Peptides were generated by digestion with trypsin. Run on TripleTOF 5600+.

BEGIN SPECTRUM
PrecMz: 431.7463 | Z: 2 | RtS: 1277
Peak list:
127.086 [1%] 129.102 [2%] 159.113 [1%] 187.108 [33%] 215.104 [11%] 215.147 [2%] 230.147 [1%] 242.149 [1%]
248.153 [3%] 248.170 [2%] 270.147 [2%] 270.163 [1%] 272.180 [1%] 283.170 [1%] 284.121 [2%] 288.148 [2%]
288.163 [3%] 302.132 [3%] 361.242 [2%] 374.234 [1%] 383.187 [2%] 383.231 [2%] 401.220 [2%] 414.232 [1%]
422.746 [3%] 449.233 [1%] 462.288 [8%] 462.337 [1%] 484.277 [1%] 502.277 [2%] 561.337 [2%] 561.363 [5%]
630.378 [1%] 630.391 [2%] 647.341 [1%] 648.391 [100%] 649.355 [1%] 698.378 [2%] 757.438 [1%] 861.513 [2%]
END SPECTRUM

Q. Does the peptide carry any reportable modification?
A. The answer is no.

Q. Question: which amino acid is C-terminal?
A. The residue is lysine (K).

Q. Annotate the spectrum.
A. y1-H2O (129.10); a2 (187.11); b2 (215.10); y2-H2O (230.15); y5-H2O²⁺ (272.18); b3-H2O (284.12); b3 (302.13); y3 (361.24); y7²⁺ (374.23); b4-H2O (383.19); precursor-H2O²⁺ (422.75); y4 (462.29); y5 (561.36); y6-H2O (630.38); y6 (648.39); b7-H2O (698.38)

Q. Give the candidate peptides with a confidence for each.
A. DVSVTITK 99%

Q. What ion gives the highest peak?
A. m/z 648.391 is assigned as y6, that is, the last 6 residues (SVTITK), charge 1+.

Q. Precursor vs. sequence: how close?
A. theoretical_mz=431.7477; error=-3.1 ppm.